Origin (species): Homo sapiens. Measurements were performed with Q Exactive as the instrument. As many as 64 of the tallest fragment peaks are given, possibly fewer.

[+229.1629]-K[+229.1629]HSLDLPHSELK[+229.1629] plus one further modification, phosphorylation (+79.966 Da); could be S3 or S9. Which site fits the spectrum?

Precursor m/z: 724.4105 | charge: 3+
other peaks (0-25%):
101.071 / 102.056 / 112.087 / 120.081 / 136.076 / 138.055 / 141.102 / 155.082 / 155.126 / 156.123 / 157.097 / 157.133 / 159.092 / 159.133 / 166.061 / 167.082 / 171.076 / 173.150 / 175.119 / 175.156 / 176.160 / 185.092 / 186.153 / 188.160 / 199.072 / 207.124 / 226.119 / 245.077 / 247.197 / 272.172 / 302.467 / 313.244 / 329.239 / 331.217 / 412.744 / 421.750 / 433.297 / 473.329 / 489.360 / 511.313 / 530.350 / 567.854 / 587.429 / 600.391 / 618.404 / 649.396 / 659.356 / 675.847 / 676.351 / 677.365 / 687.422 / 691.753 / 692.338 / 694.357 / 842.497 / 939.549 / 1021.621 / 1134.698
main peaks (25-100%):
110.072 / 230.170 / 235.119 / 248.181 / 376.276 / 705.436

Localized to S3: [+229.1629]-K[+229.1629]HS[+79.9663]LDLPHSELK[+229.1629]. Supporting ion data: y_4 at 705.436, y_5 at 842.497 and y_6 at 939.549. Fit: S3, not S9.

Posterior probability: 99%
Fragment matches: 102.056 -> Imm-E, 110.072 -> Imm-H, 230.170 -> whole tag, 376.276 -> y_1, 412.744 -> y_5-18^2+, 421.750 -> y_5^2+, 489.360 -> y_2, 511.313 -> b_5-98^2+, 567.854 -> b_6-98^2+, 587.429 -> b_1, 600.391 -> y_3-18, 618.404 -> y_3, 687.422 -> y_4-18, 691.753 -> precursor-98^3+, 705.436 -> y_4, 842.497 -> y_5, 939.549 -> y_6, 1021.621 -> b_5-98, 1134.698 -> b_6-98